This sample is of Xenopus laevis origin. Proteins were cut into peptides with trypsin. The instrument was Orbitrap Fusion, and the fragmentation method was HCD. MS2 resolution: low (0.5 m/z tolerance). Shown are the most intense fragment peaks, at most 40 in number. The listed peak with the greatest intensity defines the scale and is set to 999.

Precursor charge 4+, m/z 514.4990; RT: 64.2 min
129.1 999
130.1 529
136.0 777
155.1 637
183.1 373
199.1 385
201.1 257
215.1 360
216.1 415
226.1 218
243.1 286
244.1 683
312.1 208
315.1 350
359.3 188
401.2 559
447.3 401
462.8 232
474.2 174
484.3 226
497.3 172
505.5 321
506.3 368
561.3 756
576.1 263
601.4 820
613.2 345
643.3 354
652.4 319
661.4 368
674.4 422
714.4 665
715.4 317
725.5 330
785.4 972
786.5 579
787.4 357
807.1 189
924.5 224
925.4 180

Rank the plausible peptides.
- EAELYKEALDHLCTYEK - 99%

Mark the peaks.
y1-H2O 129.1, immonium Y 136.0, b2 201.1, b3-H2O 312.1, y7^2 447.3, y12^3 484.3, y9^2 561.3, y14^3 576.1, y5 643.3, y11^2 661.4, y12^2 725.5, y13^2 807.1

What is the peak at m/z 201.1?
Peak at m/z 201.1, assigned b2: the first 2 residues (EA), charge 1+.